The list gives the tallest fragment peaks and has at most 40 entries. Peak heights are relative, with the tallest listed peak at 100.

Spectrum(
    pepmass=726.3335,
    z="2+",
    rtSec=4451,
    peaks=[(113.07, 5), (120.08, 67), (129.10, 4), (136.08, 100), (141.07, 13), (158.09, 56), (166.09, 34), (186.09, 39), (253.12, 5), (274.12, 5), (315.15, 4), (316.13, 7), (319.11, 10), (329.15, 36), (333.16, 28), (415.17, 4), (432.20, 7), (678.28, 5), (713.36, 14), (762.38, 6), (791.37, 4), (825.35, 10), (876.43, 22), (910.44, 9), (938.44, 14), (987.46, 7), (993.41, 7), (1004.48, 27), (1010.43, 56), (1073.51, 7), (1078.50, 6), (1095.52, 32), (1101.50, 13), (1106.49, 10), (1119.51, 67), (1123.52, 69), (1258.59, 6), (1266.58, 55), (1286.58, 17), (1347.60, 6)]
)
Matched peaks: 166.09 -> y1 +F, 329.15 -> y2 +Y, 713.36 -> y5 +RDL, 876.43 -> y6 +Y, 1004.48 -> y7 +Q, 1119.51 -> y8 +D, 1266.58 -> y9 +F, 186.09 -> b2 +NA, 333.16 -> b3 +F, 1010.43 -> b8, 1123.52 -> b9 +L, 1286.58 -> b10 +Y, 987.46 -> y7-NH3, 1101.50 -> y8-H2O, 315.15 -> b3-H2O, 316.13 -> b3-NH3, 993.41 -> b8-NH3, 1106.49 -> b9-NH3, 158.09 -> a2, 1095.52 -> a9, 1258.59 -> a10, 120.08 -> imm. F, 136.08 -> imm. Y
Candidates:
1. NAFDQYRDLYF | 99%
Elemental formula: C68H90N16O20 | Error: +0.5 ppm | Intensity explained: 86% | Backbone bonds with an ion: 8 of 10 | From protein: F-actin-capping protein subunit beta (CAPZB, P47756) | Residues: 102-112 | Taxon: Homo sapiens | Observed mass: 1450.652 Da | Order not fixed by the main ion series: N1-A2, R7-D8

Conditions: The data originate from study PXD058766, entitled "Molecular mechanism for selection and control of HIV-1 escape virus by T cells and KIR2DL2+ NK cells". Species in the dataset: Homo sapiens and Human immunodeficiency virus 1. Sample details: strain: CD4.221-C*12:02; material: B lymphoblastoid cells; treatment: HIV-1 NL4-3 PolV472A infection; genotype: virus Pol V472A mutant; time: 3 days post infection; extract: HLA class I peptides (W6/32 immunoprecipitation); fraction: even fraction pool. No protease digestion was performed before the peptides were measured. Note that the instrument was Q Exactive HF.